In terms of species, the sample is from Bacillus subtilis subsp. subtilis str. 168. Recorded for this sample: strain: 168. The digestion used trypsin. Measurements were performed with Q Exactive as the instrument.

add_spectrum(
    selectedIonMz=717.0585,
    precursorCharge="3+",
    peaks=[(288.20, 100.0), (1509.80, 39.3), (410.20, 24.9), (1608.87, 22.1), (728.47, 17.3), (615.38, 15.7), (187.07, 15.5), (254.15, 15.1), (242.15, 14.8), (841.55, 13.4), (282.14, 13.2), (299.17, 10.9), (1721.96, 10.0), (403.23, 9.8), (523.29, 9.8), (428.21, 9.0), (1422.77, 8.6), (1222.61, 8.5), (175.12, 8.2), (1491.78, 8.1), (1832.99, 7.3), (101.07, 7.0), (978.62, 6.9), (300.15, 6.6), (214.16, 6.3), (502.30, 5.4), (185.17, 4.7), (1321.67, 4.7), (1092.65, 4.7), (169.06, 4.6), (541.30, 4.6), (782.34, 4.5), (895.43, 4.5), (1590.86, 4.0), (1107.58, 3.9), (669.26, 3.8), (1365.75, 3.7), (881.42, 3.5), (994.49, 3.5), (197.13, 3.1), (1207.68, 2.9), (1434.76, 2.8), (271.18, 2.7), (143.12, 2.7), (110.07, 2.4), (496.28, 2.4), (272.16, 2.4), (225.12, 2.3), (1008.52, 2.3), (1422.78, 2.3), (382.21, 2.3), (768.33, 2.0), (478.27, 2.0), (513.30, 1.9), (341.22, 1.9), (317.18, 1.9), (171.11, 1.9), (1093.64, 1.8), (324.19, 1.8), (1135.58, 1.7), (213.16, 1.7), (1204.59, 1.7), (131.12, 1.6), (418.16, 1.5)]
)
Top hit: EGIQLVSGGTDNHLILVDLR (99%)
Calculated monoisotopic mass: 2148.1539 Da; Error: -0.1 ppm; Matched intensity: 84%; Bonds covered: 17 of 19; Organism: Bacillus subtilis; Measured neutral mass: 2148.154 Da; Stretches of unproven order: E1-G2, G9-T10
Explained peaks: 288.20: y2, 1509.80: y14, 410.20: b4-H2O, 1608.87: y15, 728.47: y6, 615.38: y5, 187.07: b2, 242.15: internal IQ, 841.55: y7, 282.14: b3-H2O, 299.17: internal GIQ, 1721.96: y16, 403.23: y3, 523.29: b5-H2O, 428.21: b4, 1422.77: y13, 175.12: y1, 1491.78: y14-H2O, 1832.99: y17-NH3, 101.07: imm. Q, 978.62: y8, 300.15: b3, 214.16: internal IQ-CO, 502.30: y4, 185.17: internal LV-CO, 1092.65: y9, 169.06: b2-H2O, 541.30: b5, 1590.86: y15-H2O, 1365.75: y12, 1207.68: y10, 271.18: y2-NH3, 143.12: internal GI-CO, 110.07: imm. H, 272.16: a3, 513.30: a5, 341.22: internal QLV, 171.11: internal GI, 213.16: internal LV